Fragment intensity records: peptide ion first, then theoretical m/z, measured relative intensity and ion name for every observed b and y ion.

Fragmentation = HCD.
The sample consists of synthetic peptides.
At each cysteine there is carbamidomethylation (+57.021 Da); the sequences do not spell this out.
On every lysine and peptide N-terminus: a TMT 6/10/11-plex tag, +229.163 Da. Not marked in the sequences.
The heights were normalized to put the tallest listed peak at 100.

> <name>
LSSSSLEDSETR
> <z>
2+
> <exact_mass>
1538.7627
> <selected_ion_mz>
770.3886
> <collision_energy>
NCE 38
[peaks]
175.119 = 49 <y1>, 276.167 = 100 <y2>, 343.254 = 43 <b1>, 405.209 = 4 <y3>,
430.286 = 16 <b2>, 492.241 = 87 <y4>, 517.318 = 9 <b3>, 604.350 = 10 <b4>,
607.268 = 12 <y5>, 691.382 = 18 <b5>, 736.311 = 2 <y6>, 804.466 = 9 <b6>,
849.395 = 1 <y7>, 933.509 = 6 <b7>, 936.427 = 2 <y8>, 1023.459 = 2 <y9>,
1048.536 = 11 <b8>, 1110.491 = 2 <y10>, 1135.568 = 2 <b9>, 1197.523 = 5 <y11>,
1264.611 = 1 <b10>, 1365.658 = 4 <b11>
$$$$

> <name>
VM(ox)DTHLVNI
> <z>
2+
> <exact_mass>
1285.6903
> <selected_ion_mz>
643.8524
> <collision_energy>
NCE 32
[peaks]
246.145 = 9 <y2>, 329.239 = 1 <b1>, 345.213 = 3 <y3>, 415.207 = 100 <b5(2+)>,
471.749 = 56 <b6(2+)>, 476.274 = 1 <b2>, 521.284 = 21 <b7(2+)>, 578.305 = 13 <b8(2+)>,
591.301 = 13 <b3>, 692.349 = 11 <b4>, 696.404 = 1 <y6>, 829.408 = 14 <b5>,
942.492 = 4 <b6>, 1041.560 = 1 <b7>
$$$$

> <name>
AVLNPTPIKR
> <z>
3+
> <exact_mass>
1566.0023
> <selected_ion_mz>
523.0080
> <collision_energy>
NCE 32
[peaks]
175.119 = 27 <y1>, 266.692 = 1 <y2(2+)>, 301.207 = 15 <b1>, 371.760 = 19 <y4(2+)>,
400.276 = 24 <b2>, 470.811 = 23 <y6(2+)>, 513.360 = 30 <b3>, 527.832 = 12 <y7(2+)>,
532.377 = 2 <y2>, 584.374 = 18 <y8(2+)>, 627.403 = 100 <b4>, 633.908 = 26 <y9(2+)>,
696.953 = 39 <b9(2+)>, 742.514 = 46 <y4>, 825.503 = 9 <b6>, 843.561 = 3 <y5>,
940.614 = 16 <y6>, 1035.640 = 2 <b8>, 1054.657 = 4 <y7>, 1167.741 = 2 <y8>
$$$$

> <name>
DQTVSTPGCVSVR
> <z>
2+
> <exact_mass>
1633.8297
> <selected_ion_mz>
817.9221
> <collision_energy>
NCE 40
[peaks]
175.119 = 52 <y1>, 345.197 = 100 <b1>, 361.219 = 7 <y3>, 460.288 = 7 <y4>,
473.256 = 23 <b2>, 574.303 = 17 <b3>, 673.372 = 18 <b4>, 760.404 = 9 <b5>,
774.393 = 26 <y7>, 861.452 = 10 <b6>, 875.440 = 6 <y8>, 962.472 = 12 <y9>,
1061.541 = 8 <y10>, 1290.647 = 13 <y12>
$$$$

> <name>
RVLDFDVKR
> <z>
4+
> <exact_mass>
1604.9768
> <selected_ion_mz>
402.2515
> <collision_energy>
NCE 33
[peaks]
175.119 = 27 <y1>, 193.639 = 8 <b1(2+)>, 266.692 = 2 <y2(2+)>, 299.716 = 2 <b3(2+)>,
316.226 = 85 <y3(2+)>, 357.229 = 59 <b4(2+)>, 373.740 = 9 <y4(2+)>, 430.763 = 8 <b5(2+)>,
447.274 = 42 <y5(2+)>, 477.962 = 27 <b8(3+)>, 488.277 = 100 <b6(2+)>, 504.787 = 33 <y6(2+)>,
537.811 = 4 <b7(2+)>, 561.329 = 10 <y7(2+)>, 610.864 = 5 <y8(2+)>, 713.451 = 1 <b4>,
975.546 = 1 <b6>
$$$$

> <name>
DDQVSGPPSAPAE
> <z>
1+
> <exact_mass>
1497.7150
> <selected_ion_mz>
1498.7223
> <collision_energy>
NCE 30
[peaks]
316.150 = 8 <y3>, 345.197 = 7 <b1>, 460.224 = 26 <b2>, 571.272 = 2 <y6>,
588.283 = 20 <b3>, 668.325 = 53 <y7>, 687.351 = 45 <b4>, 725.346 = 7 <y8>,
774.383 = 43 <b5>, 812.378 = 5 <y9>, 831.405 = 57 <b6>, 911.447 = 2 <y10>,
928.457 = 25 <b7>, 1025.510 = 3 <b8>, 1039.505 = 3 <y11>, 1112.542 = 37 <b9>,
1183.579 = 100 <b10>, 1351.669 = 13 <b12>
$$$$

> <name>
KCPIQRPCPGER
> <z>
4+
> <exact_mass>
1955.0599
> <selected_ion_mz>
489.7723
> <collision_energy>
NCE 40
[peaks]
175.119 = 100 <y1>, 294.218 = 13 <b1(2+)>, 304.162 = 9 <y2>, 374.233 = 35 <b2(2+)>,
422.759 = 6 <b3(2+)>, 458.236 = 33 <y4>, 479.301 = 32 <b4(2+)>, 543.331 = 12 <b5(2+)>,
551.643 = 9 <b10(3+)>, 594.657 = 8 <b11(3+)>, 605.311 = 16 <y10(2+)>, 618.266 = 7 <y5>,
685.327 = 8 <y11(2+)>, 715.319 = 46 <y6>
$$$$

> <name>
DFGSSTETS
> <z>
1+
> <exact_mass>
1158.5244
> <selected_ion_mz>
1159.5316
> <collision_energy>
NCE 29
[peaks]
345.197 = 68 <b1>, 492.266 = 47 <b2>, 549.287 = 34 <b3>, 636.319 = 50 <b4>,
723.351 = 43 <b5>, 815.342 = 8 <y8>, 824.399 = 38 <b6>, 953.441 = 100 <b7>,
1054.489 = 60 <b8>
$$$$

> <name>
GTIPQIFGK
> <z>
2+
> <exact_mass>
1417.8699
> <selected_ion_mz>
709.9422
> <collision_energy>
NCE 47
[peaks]
287.192 = 31 <b1>, 376.276 = 14 <y1>, 388.239 = 100 <b2>, 433.297 = 25 <y2>,
501.323 = 36 <b3>, 580.366 = 27 <y3>, 598.376 = 1 <b4>, 693.450 = 11 <y4>,
726.435 = 10 <b5>, 821.508 = 3 <y5>, 839.519 = 1 <b6>, 918.561 = 11 <y6>
$$$$

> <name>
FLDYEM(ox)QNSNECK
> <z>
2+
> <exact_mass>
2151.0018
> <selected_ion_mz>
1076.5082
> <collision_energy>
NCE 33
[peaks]
376.276 = 7 <y1>, 377.239 = 12 <b1>, 490.323 = 7 <b2>, 536.306 = 10 <y2>,
605.350 = 30 <b3>, 665.349 = 3 <y3>, 768.413 = 5 <b4>, 779.392 = 3 <y4>,
866.424 = 5 <y5>, 897.456 = 11 <b5>, 980.467 = 8 <y6>, 1044.491 = 100 <b6>,
1108.525 = 6 <y7>, 1255.561 = 1 <y8>
$$$$

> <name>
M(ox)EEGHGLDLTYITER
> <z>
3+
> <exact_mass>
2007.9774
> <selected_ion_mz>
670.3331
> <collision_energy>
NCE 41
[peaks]
175.119 = 100 <y1>, 304.162 = 15 <y2>, 377.206 = 9 <b1>, 405.209 = 27 <y3>,
415.189 = 59 <b5(2+)>, 443.700 = 47 <b6(2+)>, 506.248 = 12 <b2>, 518.293 = 33 <y4>,
557.755 = 48 <b8(2+)>, 614.297 = 5 <b9(2+)>, 635.291 = 27 <b3>, 659.344 = 5 <y11(2+)>,
681.357 = 55 <y5>, 692.312 = 83 <b4>, 782.404 = 77 <y6>, 829.371 = 5 <b5>,
886.393 = 3 <b6>, 895.488 = 79 <y7>, 1010.515 = 65 <y8>, 1123.599 = 20 <y9>,
1180.621 = 55 <y10>, 1317.680 = 2 <y11>, 1374.701 = 3 <y12>
$$$$

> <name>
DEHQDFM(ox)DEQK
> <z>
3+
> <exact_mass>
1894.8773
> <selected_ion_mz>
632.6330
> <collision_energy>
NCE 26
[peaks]
306.153 = 1 <b3(2+)>, 345.197 = 4 <b1>, 370.182 = 9 <b4(2+)>, 376.276 = 13 <y1>,
427.696 = 25 <b5(2+)>, 448.223 = 4 <y5(2+)>, 474.240 = 2 <b2>, 501.230 = 20 <b6(2+)>,
504.334 = 17 <y2>, 521.757 = 5 <y6(2+)>, 574.748 = 32 <b7(2+)>, 611.299 = 100 <b3>,
633.377 = 5 <y3>, 643.300 = 6 <y8(2+)>, 696.782 = 23 <b9(2+)>, 739.357 = 3 <b4>,
748.404 = 19 <y4>, 760.812 = 11 <b10(2+)>, 776.351 = 2 <y10(2+)>, 854.384 = 6 <b5>,
895.439 = 7 <y5>, 1001.453 = 3 <b6>, 1042.508 = 4 <y6>, 1157.535 = 4 <y7>
$$$$

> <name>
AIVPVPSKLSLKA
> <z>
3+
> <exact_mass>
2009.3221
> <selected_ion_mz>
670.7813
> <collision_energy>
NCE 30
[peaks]
301.207 = 25 <b1>, 414.291 = 30 <b2>, 447.313 = 6 <y2>, 513.360 = 60 <b3>,
559.389 = 4 <y6(2+)>, 560.397 = 4 <y3>, 610.413 = 2 <b4>, 625.915 = 15 <b8(2+)>,
647.429 = 33 <y4>, 651.431 = 65 <y8(2+)>, 682.458 = 17 <b9(2+)>, 709.481 = 16 <b5>,
725.974 = 4 <b10(2+)>, 749.492 = 100 <y10(2+)>, 760.513 = 7 <y5>, 782.516 = 4 <b11(2+)>,
799.026 = 23 <y11(2+)>, 855.568 = 16 <y12(2+)>, 1301.856 = 5 <y8>
$$$$

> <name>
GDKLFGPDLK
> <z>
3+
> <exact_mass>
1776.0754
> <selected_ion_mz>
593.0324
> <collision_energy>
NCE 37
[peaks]
287.192 = 4 <b1>, 351.223 = 8 <y4(2+)>, 376.276 = 26 <y1>, 380.242 = 13 <b3(2+)>,
402.219 = 39 <b2>, 436.784 = 35 <b4(2+)>, 489.360 = 74 <y2>, 509.810 = 5 <y7(2+)>,
510.318 = 54 <b5(2+)>, 538.829 = 30 <b6(2+)>, 587.355 = 15 <b7(2+)>, 604.387 = 13 <y3>,
644.869 = 100 <b8(2+)>, 688.439 = 37 <y8(2+)>, 701.440 = 32 <y4>, 745.953 = 5 <y9(2+)>,
758.461 = 55 <y5>, 759.477 = 20 <b3>, 872.561 = 6 <b4>, 905.529 = 24 <y6>,
1018.613 = 5 <y7>, 1019.629 = 13 <b5>, 1076.651 = 6 <b6>, 1288.730 = 5 <b8>
$$$$